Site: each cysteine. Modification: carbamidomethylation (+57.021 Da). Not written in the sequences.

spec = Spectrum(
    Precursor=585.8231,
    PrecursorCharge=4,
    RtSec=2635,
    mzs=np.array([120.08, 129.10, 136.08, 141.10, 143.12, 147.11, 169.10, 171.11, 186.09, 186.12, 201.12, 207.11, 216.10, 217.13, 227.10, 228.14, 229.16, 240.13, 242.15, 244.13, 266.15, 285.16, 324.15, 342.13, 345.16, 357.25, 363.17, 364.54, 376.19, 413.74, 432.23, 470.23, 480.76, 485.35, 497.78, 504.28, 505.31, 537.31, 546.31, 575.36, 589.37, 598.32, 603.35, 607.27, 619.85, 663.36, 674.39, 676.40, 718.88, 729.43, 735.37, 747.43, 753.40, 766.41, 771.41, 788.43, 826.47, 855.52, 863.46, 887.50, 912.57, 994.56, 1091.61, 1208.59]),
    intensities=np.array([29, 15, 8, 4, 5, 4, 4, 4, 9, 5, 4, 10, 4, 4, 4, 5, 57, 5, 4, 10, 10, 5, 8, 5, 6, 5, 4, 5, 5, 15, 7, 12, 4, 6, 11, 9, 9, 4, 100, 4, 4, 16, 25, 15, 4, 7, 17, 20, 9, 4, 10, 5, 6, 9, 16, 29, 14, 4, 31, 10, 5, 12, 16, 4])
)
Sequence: KDLFVANVQSFPPAPEDKKPL - 99%
Modified residues: none
Molecular formula: C109H170N26O31
Calculated monoisotopic mass: 2339.2525 Da
Precursor error: +4.6 ppm
Neutral mass: 2339.263 Da
What each peak is:
- 229.16: y2
- 357.25: y3
- 485.35: y4
- 826.47: y7
- 413.74: y7²⁺
- 994.56: y9
- 497.78: y9²⁺
- 1091.61: y10
- 546.31: y10²⁺
- 364.54: y10³⁺
- 619.85: y11²⁺
- 663.36: y12²⁺
- 244.13: b2
- 504.28: b4
- 603.35: b5
- 674.39: b6
- 788.43: b7
- 887.50: b8
- 537.31: y10-H2O²⁺
- 718.88: y13-NH3²⁺
- 227.10: b2-NH3
- 771.41: b7-NH3
- 141.10: internal-PA-CO
- 143.12: internal-VA-CO
- 169.10: internal-PA
- 171.11: internal-VA
- 186.09: internal-AN
- 216.10: internal-QS
- 228.14: internal-VQ
- 266.15: internal-PPA
- 285.16: internal-VAN
- 342.13: internal-PED
- 345.16: internal-QSF-H2O
- 363.17: internal-QSF
- 376.19: internal-DLF
- 470.23: internal-PEDK
- 598.32: internal-PEDKK
- 607.27: internal-PPAPED
- 120.08: F immonium

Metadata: Source species: Homo sapiens. Fragmentation mode: HCD.